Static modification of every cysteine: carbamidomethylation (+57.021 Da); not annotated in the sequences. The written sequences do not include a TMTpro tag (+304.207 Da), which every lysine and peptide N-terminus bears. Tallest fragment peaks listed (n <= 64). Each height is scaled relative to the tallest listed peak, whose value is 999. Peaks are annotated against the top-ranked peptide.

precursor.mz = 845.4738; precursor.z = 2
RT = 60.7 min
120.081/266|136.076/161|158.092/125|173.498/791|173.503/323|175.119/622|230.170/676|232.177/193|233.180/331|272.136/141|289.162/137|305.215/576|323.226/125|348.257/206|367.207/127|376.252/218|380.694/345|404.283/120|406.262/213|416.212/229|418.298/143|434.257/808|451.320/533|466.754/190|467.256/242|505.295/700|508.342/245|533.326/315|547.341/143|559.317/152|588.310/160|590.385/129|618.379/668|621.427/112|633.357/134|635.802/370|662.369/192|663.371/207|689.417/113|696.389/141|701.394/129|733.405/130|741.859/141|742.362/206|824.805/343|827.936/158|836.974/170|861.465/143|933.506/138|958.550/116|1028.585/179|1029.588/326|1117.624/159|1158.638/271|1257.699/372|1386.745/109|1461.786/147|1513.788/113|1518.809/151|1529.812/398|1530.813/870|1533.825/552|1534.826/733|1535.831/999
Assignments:
  158.09 y1-NH3
  175.12 y1
  272.14 y2-NH3
  289.16 y2
  305.22 intact tag
  406.26 a1
  434.26 b1
  533.33 b2
  662.37 b3
  733.41 b4
  861.47 b5
  1028.59 y10
Candidate sequences:
- EVEAQALALATNR - high
Precursor error: -3.0 ppm
Backbone bonds with an ion: 7 of 12
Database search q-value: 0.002
Precursor neutral mass: 1688.933 Da
Residues whose order the peaks leave open: A6-T11

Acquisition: The sample was obtained from Rattus norvegicus. Experimental condition: material: whole brain. Protease for the digest: trypsin. Setup: Orbitrap Fusion, HCD.